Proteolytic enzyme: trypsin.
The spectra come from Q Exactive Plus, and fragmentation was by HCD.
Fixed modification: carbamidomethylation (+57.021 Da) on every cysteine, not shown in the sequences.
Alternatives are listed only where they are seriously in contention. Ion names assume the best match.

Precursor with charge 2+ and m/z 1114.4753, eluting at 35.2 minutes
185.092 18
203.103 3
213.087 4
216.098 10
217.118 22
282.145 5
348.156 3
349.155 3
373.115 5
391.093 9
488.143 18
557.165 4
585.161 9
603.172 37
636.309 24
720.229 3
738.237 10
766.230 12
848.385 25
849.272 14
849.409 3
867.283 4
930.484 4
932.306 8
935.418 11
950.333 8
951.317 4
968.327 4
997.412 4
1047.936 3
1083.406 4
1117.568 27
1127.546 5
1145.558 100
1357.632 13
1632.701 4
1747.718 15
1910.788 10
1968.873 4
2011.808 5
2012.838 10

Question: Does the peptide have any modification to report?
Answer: No, none to report.

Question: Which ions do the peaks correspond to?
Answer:
- y2 +TP, 217.118
- y9, 1083.406
- y17, 2012.838
- b2 +SQ, 216.098
- b5 +TYR, 636.309
- b7 +PD, 848.385
- b8 +S, 935.418
- b10 +PL, 1145.558
- b12 +PD, 1357.632
- b14 +CD, 1632.701
- b15 +D, 1747.718
- b16 +Y, 1910.788
- b17 +T, 2011.808
- y8-H2O, 968.327
- b10-H2O, 1127.546
- b17-H2O++, 997.412
- b18-H2O++, 1047.936
- a10, 1117.568
- internal-SP, 185.092
- internal-TT, 203.103
- internal-PD, 213.087
- internal-PDC, 373.115
- internal-DCD, 391.093
- internal-PDCD, 488.143
- internal-PDCDD, 603.172
- internal-PDCDDY, 766.230

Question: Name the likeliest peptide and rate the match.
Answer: SQTYRPDSPLPDCDDYTTP
Reliability: confident, 99%
Close rivals: none in contention

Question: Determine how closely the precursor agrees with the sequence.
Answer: The theoretical m/z is 1114.4760, which gives an error of -0.7 ppm.

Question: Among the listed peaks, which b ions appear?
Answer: b2, b5, b7, b8, b10, b12, b14, b15, b16 and b17.

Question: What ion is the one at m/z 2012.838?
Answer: The ion y17 gives the peak at m/z 2012.838; it corresponds to the last 17 residues (TYRPDSPLPDCDDYTTP), charge 1+.